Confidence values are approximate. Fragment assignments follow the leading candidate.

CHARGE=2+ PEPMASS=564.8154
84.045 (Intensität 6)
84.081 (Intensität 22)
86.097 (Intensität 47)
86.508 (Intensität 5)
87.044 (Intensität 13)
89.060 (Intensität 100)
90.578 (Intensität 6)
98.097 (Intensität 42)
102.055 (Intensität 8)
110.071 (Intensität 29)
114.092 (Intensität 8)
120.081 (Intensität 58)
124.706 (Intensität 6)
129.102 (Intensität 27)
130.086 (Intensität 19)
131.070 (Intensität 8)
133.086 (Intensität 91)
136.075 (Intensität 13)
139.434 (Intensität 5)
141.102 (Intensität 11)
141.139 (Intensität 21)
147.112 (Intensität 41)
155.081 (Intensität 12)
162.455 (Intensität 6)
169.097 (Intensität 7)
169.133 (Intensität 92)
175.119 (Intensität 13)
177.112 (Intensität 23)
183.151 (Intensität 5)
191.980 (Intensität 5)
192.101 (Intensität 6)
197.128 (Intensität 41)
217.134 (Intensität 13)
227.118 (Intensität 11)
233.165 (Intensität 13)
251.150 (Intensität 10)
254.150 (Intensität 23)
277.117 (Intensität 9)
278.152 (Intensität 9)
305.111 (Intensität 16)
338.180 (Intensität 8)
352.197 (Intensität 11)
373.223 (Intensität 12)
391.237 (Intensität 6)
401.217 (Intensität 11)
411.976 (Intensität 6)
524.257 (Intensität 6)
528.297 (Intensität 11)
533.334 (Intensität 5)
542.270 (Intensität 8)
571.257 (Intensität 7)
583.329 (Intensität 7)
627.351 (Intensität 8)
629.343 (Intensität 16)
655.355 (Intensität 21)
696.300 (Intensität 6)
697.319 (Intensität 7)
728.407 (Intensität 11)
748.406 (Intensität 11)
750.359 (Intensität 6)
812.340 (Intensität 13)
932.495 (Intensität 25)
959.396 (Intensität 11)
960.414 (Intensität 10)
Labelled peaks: 84.081 = imm. K-17 | 86.097 = imm. L/I | 98.097 = a1 | 110.071 = imm. H | 120.081 = imm. F | 129.102 = y1-18 | 130.086 = y1-17 | 147.112 = y1 | 169.133 = a2 | 197.128 = b2 | 251.150 = internal HL | 254.150 = b3 | 278.152 = y2 | 338.180 = internal VTH | 352.197 = internal THL | 373.223 = y3-18 | 391.237 = y3 | 401.217 = b4 | 528.297 = y4 | 583.329 = b6-18 | 629.343 = y5 | 728.407 = y6 | 932.495 = y8
Peptide matches:
  (+26.02)-VAGFVTHLMK (80%)

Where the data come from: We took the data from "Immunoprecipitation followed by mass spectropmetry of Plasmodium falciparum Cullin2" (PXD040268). Origin (species): Plasmodium falciparum 3D7. Sample conditions: material: asexual blood-stage parasites (saponin-isolated); genotype: PfCullin-2-cDDHA knock-in (HA-tagged); treatment: bait PfCullin-2-HA; extract: anti-HA immunoprecipitate. Proteins were digested with trypsin. MS/MS on Q Exactive HF, fragmentation by HCD.